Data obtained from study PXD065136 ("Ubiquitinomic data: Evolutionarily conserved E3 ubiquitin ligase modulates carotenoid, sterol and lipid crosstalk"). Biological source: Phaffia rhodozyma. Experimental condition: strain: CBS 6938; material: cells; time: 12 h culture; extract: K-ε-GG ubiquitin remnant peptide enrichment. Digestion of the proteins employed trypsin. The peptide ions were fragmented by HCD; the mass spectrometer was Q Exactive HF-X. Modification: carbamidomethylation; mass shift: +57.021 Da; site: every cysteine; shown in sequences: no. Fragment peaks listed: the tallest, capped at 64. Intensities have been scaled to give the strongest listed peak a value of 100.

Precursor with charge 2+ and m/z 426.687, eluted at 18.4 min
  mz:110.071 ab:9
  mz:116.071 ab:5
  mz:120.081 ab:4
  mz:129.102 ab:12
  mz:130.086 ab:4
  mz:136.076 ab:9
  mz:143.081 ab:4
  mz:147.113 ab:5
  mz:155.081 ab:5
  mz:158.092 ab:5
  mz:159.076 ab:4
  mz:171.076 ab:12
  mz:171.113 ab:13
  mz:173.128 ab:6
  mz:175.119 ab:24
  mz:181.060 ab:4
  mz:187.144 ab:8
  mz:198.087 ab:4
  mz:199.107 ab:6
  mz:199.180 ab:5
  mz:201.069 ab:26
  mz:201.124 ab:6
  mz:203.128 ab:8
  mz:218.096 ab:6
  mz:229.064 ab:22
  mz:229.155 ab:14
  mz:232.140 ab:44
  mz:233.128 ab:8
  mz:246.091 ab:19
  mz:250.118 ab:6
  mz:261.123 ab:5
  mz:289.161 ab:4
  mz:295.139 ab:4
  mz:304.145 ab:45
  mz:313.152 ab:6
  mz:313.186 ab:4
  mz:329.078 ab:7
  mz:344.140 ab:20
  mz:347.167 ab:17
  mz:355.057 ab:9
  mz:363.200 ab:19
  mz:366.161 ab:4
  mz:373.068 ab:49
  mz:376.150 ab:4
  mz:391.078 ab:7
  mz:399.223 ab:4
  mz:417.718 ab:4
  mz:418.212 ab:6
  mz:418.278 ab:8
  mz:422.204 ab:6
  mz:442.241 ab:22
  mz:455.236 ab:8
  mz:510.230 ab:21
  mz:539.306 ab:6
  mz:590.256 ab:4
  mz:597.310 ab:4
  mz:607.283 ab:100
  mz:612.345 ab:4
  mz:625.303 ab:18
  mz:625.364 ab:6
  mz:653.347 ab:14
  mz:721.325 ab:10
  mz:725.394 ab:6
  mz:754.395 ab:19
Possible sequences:
- MNPYDGR | near certain
Modified residues: none
Explained intensity: 44%
Backbone bonds with an ion: 6 of 6
Protein match: UDP-glucuronate decarboxylase (A0A0F7SHV6)
Position in protein: 266-272
Taxon: Phaffia rhodozyma
Residues the ladder does not order: none
Labelled peaks: 175.119 -> y1, 232.140 -> y2, 347.167 -> y3, 510.230 -> y4, 607.283 -> y5, 304.145 -> y5(2+), 721.325 -> y6, 246.091 -> b2, 158.092 -> y1-17, 590.256 -> y5-17, 295.139 -> y5-18(2+), 229.064 -> b2-17, 218.096 -> a2, 233.128 -> int. PY-28, 261.123 -> int. PY, 376.150 -> int. PYD, 136.076 -> imm. Y